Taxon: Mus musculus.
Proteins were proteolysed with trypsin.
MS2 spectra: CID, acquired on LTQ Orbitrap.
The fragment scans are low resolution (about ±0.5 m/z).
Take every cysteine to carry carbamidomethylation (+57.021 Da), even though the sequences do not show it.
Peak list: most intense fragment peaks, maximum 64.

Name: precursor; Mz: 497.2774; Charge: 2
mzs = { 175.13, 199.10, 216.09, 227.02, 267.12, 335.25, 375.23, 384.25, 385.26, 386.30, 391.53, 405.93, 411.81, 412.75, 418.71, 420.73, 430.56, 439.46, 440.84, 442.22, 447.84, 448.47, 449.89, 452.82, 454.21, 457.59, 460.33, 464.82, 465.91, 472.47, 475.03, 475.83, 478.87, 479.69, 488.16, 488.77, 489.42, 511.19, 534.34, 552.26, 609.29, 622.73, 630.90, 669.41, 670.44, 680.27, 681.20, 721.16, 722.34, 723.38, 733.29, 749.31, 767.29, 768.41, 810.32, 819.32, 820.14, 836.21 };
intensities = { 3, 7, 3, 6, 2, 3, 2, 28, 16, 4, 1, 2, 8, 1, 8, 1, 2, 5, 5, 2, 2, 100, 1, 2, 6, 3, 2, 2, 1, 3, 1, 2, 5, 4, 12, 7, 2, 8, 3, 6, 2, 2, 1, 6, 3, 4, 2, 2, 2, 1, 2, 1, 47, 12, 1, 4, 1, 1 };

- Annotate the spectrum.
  {"175.13": "y1 +R", "552.26": "y4 +S(ph)PL", "680.27": "y5 +K", "767.29": "y6 +S", "384.25": "y6++", "440.84": "y7++ +I", "227.02": "b2 +II", "609.29": "b5 +SKS(ph)", "819.32": "b7 +PL", "454.21": "y4-H3PO4", "669.41": "y6-H3PO4", "335.25": "y6-H3PO4++", "511.19": "b5-H3PO4", "199.10": "a2", "448.47": "prec-H3PO4++", "488.16": "prec-H2O++", "670.44": "y6-H3PO4 isotope", "681.20": "y5 isotope", "768.41": "y6 isotope", "820.14": "b7 isotope"}

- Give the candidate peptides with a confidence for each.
  1) IISKS(ph)PLR	0.99

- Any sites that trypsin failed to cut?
  The missed-cleavage count is 1, with no cut after K4.

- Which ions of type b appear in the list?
  b2, b5 and b7.